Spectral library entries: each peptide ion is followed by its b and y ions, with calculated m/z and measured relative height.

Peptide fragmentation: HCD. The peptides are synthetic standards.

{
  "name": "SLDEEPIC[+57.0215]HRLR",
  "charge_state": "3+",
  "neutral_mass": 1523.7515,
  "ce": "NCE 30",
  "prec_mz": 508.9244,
  "mzs": [175.119, 201.123, 288.203, 291.185, 316.150, 371.200, 427.743, 444.304, 445.193, 476.269, 540.790, 581.363, 605.311, 662.825, 719.367, 741.394, 951.531],
  "intensities": [3, 10, 1, 1, 3, 1, 1, 1, 1, 29, 14, 1, 31, 100, 3, 1, 1],
  "ion": ["y1", "b2", "y2", "y4++", "b3", "y5++", "y6++", "y3", "b4", "y7++", "y8++", "y4", "y9++", "y10++", "y11++", "y5", "y7"]
}

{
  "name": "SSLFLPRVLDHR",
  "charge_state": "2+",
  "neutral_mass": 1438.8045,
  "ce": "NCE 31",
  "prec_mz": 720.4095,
  "mzs": [175.071, 175.119, 288.155, 312.178, 401.235, 427.205, 435.224, 446.759, 503.301, 540.289, 548.308, 576.835, 633.354, 633.378, 639.357, 801.462, 892.511, 1013.614, 1128.641, 1265.700],
  "intensities": [1, 12, 3, 100, 1, 1, 2, 1, 1, 1, 1, 1, 1, 1, 1, 1, 1, 1, 66, 4],
  "ion": ["b2", "y1", "b3", "y2", "b7++", "y3", "b4", "y7++", "y8++", "y4", "b5", "y9++", "b11++", "y10++", "y5", "b7", "y7", "b9", "b10", "b11"]
}

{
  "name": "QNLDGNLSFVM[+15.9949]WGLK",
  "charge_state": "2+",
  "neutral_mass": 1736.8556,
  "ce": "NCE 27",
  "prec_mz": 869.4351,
  "mzs": [147.113, 243.109, 260.197, 317.218, 356.193, 471.220, 503.298, 528.241, 548.797, 642.284, 650.333, 748.384, 749.401, 755.368, 805.406, 842.400, 896.470, 983.502, 989.469, 1088.537, 1096.586, 1210.629, 1267.650, 1382.677, 1421.652, 1495.761, 1609.804],
  "intensities": [14, 45, 6, 27, 23, 9, 34, 3, 1, 7, 43, 4, 31, 6, 2, 2, 42, 100, 2, 2, 38, 12, 34, 40, 1, 17, 2],
  "ion": ["y1", "b2", "y2", "y3", "b3", "b4", "y4", "b5", "y9++", "b6", "y5", "y13++", "y6", "b7", "y14++", "b8", "y7", "y8", "b9", "b10", "y9", "y10", "y11", "y12", "b12", "y13", "y14"]
}

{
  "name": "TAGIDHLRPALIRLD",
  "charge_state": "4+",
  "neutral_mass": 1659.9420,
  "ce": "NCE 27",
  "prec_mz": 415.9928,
  "mzs": [134.045, 173.092, 401.916, 440.258, 477.298, 477.953, 496.960, 520.639, 533.840, 602.370, 659.883, 716.425, 744.936, 797.488],
  "intensities": [7, 9, 15, 17, 9, 10, 100, 79, 21, 26, 52, 6, 5, 6],
  "ion": ["y1", "b2", "y10+++", "y11+++", "y8++", "y12+++", "y13+++", "y14+++", "y9++", "y10++", "y11++", "y12++", "y13++", "y7"]
}

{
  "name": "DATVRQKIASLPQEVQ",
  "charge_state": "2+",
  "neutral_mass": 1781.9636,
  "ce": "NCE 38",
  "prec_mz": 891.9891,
  "mzs": [147.076, 187.071, 246.145, 288.119, 375.187, 387.187, 456.767, 492.285, 503.246, 535.801, 543.289, 592.343, 600.299, 640.870, 671.347, 704.899, 713.383, 799.442, 912.526, 983.563, 1070.595, 1112.631, 1183.679, 1408.791],
  "intensities": [100, 17, 36, 27, 5, 4, 9, 6, 3, 4, 43, 5, 43, 4, 26, 8, 3, 36, 21, 24, 35, 3, 55, 4],
  "ion": ["y1", "b2", "y2", "b3", "y3", "b4", "b8++", "b9++", "y4", "b10++", "b5", "b11++", "y5", "b12++", "b6", "b13++", "y6", "b7", "b8", "b9", "b10", "y10", "b11", "b13"]
}

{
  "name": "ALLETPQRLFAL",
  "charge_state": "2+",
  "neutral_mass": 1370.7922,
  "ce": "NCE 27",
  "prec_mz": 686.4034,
  "mzs": [132.102, 185.128, 203.139, 298.213, 350.207, 422.756, 427.255, 455.261, 463.292, 473.279, 511.803, 528.303, 537.801, 585.338, 594.343, 619.393, 620.856, 625.356, 650.885, 747.451, 753.414, 844.504, 909.515, 945.552, 1022.599, 1074.594, 1169.668, 1187.678, 1240.705],
  "intensities": [8, 49, 25, 30, 6, 9, 18, 14, 1, 9, 16, 18, 1, 26, 8, 6, 11, 1, 1, 3, 1, 100, 6, 49, 16, 40, 19, 18, 4],
  "ion": ["y1", "b2", "y2", "b3", "y3", "y7++", "b4", "b8++", "y4", "y8++", "b9++", "b5", "y9++", "b10++", "y10++", "y5", "b11++", "b6", "y11++", "y6", "b7", "y7", "b8", "y8", "b9", "y9", "b10", "y10", "b11"]
}